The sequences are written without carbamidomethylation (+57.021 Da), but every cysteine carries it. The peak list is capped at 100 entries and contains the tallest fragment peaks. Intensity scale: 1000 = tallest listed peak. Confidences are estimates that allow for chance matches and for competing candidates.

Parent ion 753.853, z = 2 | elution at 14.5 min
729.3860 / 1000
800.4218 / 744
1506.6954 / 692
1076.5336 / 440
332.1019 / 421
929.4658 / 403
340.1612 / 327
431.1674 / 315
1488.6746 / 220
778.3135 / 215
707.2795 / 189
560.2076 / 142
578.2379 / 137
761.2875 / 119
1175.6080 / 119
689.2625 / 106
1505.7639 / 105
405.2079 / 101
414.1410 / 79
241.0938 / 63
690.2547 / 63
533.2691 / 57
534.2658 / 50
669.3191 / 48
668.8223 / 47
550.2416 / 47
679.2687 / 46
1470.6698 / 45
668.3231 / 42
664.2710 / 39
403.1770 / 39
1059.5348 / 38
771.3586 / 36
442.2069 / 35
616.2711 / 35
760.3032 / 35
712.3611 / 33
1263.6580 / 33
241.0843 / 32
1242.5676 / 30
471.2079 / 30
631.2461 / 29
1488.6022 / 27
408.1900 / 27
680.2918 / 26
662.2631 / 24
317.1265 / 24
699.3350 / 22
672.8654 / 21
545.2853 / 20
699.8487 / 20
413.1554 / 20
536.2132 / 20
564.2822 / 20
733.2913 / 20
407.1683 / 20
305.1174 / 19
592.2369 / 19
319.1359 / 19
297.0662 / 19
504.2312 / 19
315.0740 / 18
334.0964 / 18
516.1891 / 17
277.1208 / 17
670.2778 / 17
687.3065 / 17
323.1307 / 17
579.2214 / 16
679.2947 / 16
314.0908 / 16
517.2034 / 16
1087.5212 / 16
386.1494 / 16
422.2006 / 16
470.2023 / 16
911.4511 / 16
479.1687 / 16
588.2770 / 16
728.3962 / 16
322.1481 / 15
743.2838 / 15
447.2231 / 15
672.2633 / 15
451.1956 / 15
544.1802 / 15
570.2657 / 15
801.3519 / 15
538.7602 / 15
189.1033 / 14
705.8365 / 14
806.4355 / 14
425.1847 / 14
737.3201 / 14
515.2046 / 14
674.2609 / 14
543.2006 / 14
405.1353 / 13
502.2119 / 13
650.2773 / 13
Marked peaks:
y3	405.2079
y4	533.2691
y6	729.3860
y7	800.4218
y8	929.4658
y9	1076.5336
y10	1175.6080
y11(2+)	668.3231
b3	332.1019
b4	431.1674
b5	578.2379
b6	707.2795
b7	778.3135
y6-17	712.3611
y8-18	911.4511
b3-18	314.0908
b3-17	315.0740
b4-18	413.1554
b4-17	414.1410
b6-18	689.2625
b6-17	690.2547
b7-18	760.3032
b7-17	761.2875
a4	403.1770
a5	550.2416
prec	1506.6954
GCV internal	317.1265
VFEA internal	447.2231
CVFE internal	536.2132
y11(2+) isotope	668.8223
y11(2+) 2nd isotope	669.3191
Top candidate: NGCVFEAPVQTER
Probability: 0.99
Molecular formula: C63H99N19O22S
Theoretical neutral mass: 1505.6933 Da
Matched intensity: 72%
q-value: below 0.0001
Source protein: Transcriptional regulator, AsnC family (Amuc_1770, B2UMN2)
Species: Akkermansia muciniphila
Measured neutral mass: 1505.691 Da
Order not fixed by the main ion series: N1-G2, P8-V9, T11-R13

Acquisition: This sample is of Akkermansia muciniphila ATCC BAA-835 origin. The sample: strain: ATCC BAA-835; treatment: monoculture; medium: BHI base medium; material: cell pellet; time: 24 h. Peptides were produced with trypsin as the protease. Spectrometer: timsTOF Pro.